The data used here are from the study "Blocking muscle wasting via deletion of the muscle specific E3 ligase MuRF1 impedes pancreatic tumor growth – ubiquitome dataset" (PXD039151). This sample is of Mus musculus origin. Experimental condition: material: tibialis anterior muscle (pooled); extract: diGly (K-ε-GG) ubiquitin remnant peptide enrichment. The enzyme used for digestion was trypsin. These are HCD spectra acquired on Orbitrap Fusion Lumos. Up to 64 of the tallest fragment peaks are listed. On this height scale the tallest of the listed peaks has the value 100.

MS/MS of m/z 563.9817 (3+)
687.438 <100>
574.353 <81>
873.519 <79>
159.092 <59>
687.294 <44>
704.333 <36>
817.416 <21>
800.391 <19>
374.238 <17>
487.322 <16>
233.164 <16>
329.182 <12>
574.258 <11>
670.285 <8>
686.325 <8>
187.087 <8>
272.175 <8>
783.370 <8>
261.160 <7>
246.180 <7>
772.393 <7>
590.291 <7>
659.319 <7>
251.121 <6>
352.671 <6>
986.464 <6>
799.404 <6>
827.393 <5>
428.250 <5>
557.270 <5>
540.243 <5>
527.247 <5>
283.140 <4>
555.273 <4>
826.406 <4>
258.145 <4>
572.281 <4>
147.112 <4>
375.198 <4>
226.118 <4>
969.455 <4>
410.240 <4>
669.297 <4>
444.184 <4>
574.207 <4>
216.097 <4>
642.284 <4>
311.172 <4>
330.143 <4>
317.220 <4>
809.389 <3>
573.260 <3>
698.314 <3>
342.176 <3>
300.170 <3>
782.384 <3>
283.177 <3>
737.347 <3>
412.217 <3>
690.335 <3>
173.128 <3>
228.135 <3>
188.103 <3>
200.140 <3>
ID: IFNTNNLWISLGAVK
Match probability: 0.99
Modified residues: none
Molecular formula: C79H124N20O21
Calculated mass: 1688.9250 Da
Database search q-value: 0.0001
Species: Mus musculus
Neutral mass: 1688.923 Da
Interpreted peaks: 147.112 [y1 +K]; 246.180 [y2 +V]; 317.220 [y3 +A]; 374.238 [y4 +G]; 487.322 [y5 +L]; 574.353 [y6 +S]; 687.438 [y7 +I]; 873.519 [y8 +W]; 261.160 [b2 +IF]; 375.198 [b3 +N]; 590.291 [b5 +TN]; 704.333 [b6 +N]; 817.416 [b7 +L]; 572.281 [b5-H2O]; 573.260 [b5-NH3]; 686.325 [b6-H2O]; 799.404 [b7-H2O]; 800.391 [b7-NH3]; 986.464 [b8-NH3]; 233.164 [a2]; 188.103 [int(NT-CO)]; 200.140 [int(NL-CO)]; 216.097 [int(NT)]; 228.135 [int(NL)]; 258.145 [int(SLG)]; 272.175 [int(LW-CO)]; 300.170 [int(LW)]; 329.182 [int(SLGA)]; 342.176 [int(NNL)]; 444.184 [int(NTNN)]; 159.092 [imm. W]